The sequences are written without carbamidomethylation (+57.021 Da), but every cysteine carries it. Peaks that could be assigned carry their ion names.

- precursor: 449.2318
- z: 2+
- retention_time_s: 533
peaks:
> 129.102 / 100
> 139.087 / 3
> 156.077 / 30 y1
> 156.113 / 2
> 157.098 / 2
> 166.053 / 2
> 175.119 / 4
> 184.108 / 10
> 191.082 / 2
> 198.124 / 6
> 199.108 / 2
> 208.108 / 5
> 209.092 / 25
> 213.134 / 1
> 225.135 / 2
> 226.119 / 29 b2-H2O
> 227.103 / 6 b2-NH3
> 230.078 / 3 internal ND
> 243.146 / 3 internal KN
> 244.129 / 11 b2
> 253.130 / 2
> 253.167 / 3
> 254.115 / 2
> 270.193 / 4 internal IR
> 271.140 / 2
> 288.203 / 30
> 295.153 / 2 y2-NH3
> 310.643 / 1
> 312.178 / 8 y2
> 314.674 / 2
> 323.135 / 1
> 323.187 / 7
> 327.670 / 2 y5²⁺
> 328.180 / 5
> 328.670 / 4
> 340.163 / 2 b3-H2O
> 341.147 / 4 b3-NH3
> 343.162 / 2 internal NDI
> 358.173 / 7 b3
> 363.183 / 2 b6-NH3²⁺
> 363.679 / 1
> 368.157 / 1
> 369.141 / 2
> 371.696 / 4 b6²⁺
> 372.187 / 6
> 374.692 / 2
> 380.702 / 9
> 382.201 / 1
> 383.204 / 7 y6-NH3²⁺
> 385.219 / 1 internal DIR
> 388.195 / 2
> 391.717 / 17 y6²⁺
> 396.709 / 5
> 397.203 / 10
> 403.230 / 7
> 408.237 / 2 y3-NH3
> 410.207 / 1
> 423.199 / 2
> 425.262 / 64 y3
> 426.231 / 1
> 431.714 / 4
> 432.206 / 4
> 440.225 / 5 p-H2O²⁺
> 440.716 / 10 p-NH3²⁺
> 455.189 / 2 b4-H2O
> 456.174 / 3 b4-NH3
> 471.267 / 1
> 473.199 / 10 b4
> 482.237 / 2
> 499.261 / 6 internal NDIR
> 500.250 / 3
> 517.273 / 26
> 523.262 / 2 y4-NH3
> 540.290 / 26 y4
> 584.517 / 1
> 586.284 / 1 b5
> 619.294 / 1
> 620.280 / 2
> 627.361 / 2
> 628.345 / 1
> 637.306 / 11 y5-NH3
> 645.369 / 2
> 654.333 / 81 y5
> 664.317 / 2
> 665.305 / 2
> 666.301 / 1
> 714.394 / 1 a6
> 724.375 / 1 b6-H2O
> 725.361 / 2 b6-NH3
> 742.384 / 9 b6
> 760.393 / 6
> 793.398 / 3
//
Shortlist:
* DKNDIRH (0.99)
Modifications: none | Precursor error: +2.9 ppm | Matched intensity: 53% | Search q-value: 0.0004 | Stretches of unproven order: none

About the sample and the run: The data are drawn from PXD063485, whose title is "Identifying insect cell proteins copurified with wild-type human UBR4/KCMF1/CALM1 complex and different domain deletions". The sample was taken from Trichoplusia ni. Sample conditions: strain: High Five cells; material: purified recombinant human UBR4/KCMF1/CALM1 complex with copurified insect proteins; extract: HisTrap affinity and size-exclusion purification. Protein cleavage by Asp-N. Recorded with HCD fragmentation (instrument: Orbitrap Exploris 480).